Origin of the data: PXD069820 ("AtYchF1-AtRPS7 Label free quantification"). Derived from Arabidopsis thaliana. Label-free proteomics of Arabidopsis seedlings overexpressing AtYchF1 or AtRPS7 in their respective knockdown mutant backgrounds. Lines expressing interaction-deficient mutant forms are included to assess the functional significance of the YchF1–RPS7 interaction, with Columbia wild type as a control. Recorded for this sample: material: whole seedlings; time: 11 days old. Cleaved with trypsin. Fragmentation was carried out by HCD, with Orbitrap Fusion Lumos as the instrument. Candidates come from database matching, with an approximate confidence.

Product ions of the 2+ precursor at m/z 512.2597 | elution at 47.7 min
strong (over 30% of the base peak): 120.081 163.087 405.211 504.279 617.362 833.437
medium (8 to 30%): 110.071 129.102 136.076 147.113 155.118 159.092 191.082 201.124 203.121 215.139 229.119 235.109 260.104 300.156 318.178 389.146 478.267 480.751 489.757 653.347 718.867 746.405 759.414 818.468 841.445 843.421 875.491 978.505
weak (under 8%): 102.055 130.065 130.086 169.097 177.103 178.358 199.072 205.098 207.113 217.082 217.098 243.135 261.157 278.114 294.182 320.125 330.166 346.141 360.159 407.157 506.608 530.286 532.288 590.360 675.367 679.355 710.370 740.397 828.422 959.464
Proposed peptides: {"(+43.01)-FSEIVSGGGK": "85%"}
Chemical formula: C44H70N12O16
Precursor error: +1.5 ppm
Share of listed intensity explained: 58%
Cleavages seen: 8 of 9
Neutral mass: 1022.505 Da
Order taken from the database: none
Annotation: imm E at 102.055; imm F at 120.081; y1-18 at 129.102; y1-17 at 130.086; y1 at 147.113; a1 at 163.087; b1 at 191.082; int(SE-18) at 199.072; int(EI-28) at 215.139; int(SE) at 217.082; int(EI) at 243.135; b2-18 at 260.104; y3 at 261.157; b2 at 278.114; y4 at 318.178; int(SEI) at 330.166; b3-18 at 389.146; y5 at 405.211; b3 at 407.157; y6 at 504.279; y7 at 617.362; y8 at 746.405; y9 at 833.437